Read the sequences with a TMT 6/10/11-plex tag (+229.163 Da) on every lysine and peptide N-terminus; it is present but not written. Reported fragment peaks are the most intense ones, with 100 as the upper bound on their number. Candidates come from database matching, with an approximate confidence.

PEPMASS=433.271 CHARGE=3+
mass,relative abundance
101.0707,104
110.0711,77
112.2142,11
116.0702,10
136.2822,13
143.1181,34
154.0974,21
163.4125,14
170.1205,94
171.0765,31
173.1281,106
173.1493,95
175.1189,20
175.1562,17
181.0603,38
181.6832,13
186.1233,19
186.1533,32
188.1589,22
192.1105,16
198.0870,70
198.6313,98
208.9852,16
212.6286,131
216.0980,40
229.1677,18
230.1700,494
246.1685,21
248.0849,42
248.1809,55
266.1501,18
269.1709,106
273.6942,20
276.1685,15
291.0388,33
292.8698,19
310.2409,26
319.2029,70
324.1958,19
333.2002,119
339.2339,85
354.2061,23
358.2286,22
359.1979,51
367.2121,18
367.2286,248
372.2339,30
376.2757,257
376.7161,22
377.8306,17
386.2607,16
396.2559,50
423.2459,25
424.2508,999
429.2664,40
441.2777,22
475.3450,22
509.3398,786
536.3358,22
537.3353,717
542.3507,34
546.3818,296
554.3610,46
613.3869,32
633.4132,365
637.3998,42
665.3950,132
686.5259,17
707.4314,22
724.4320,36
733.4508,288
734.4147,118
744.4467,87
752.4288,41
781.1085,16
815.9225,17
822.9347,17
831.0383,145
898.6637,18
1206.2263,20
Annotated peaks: 101.0707 is imm. Q, 110.0711 is imm. H, 198.0870 is internal-QS-H2O, 212.6286 is b2^2, 216.0980 is internal-QS, 230.1700 is tag ion, 269.1709 is b3^2, 273.6942 is y3^2, 324.1958 is b4-H2O^2, 333.2002 is b4^2, 339.2339 is a1, 367.2286 is b1, 372.2339 is y5-H2O^2, 376.2757 is y1, 376.7161 is b5^2, 396.2559 is a2, 424.2508 is b2, 429.2664 is y6-NH3^2, 509.3398 is a3, 537.3353 is b3, 546.3818 is y3, 633.4132 is y4, 637.3998 is a4, 665.3950 is b4, 724.4320 is a5, 734.4147 is b5-H2O, 744.4467 is y5-NH3, 752.4288 is b5
Best match: HGLQSLGK
Estimated probability: 99%
Modified residues: only the fixed ones; Formula: C52[13C]8H102N14[15N]2O15; Matched intensity: 74%; Bond coverage: 6 of 7; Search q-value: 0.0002; Measured neutral mass: 1296.791 Da

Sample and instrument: The sample under study is from Canis lupus familiaris. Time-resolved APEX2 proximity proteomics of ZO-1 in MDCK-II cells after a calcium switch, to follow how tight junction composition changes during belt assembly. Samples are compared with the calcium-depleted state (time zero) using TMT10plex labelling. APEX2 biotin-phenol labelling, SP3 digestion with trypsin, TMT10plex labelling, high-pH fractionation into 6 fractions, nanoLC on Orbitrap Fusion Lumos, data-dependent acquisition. Sample conditions: strain: MDCK-II. The protein sample was treated with trypsin for digestion. Spectra from Orbitrap Fusion Lumos.